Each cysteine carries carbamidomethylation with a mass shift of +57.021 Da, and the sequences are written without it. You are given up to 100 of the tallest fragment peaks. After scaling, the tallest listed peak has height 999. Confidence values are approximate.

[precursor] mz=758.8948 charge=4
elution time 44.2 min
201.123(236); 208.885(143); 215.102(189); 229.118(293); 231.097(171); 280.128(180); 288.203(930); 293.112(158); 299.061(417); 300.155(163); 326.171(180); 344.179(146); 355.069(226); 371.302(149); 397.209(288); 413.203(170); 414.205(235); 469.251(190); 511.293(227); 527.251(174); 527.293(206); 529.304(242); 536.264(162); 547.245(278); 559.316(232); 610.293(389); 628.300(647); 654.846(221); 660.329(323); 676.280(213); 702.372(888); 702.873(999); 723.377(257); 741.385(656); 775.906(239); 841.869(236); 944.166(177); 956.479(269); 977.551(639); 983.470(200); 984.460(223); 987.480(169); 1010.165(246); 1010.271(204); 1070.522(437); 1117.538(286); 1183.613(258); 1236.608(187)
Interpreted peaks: a2 = 201.123; b2 = 229.118; y2 = 288.203; b3 = 300.155; b10-NH3++ = 527.251; y5 = 559.316; y14++ = 702.372; y14++ isotope = 702.873; b7-NH3 = 723.377; y15++ = 775.906; b9 = 956.479; y9 = 977.551; b10 = 1070.522; b11 = 1183.613
Top candidate: DLANRLGSENLALDFPGGSQPLAHGVDIR
Probability: 90%
PTMs: none; Calculated monoisotopic mass: 3031.5475 Da; Precursor mass error: +0.8 ppm; Explained intensity: 42%; Cleavages seen: 10 of 28; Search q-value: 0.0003; Observed mass: 3031.550 Da; Order not fixed by the main ion series: D1-L2, N4-E9, A12-D14, P16-Q20, P21-H24, G25-D27, I28-R29

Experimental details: Species: Thermochaetoides thermophila. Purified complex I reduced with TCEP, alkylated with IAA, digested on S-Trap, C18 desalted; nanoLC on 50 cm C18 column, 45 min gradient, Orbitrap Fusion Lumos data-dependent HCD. Proteolytic enzyme: trypsin. Tandem mass spectra were obtained on Orbitrap Fusion Lumos by means of HCD fragmentation.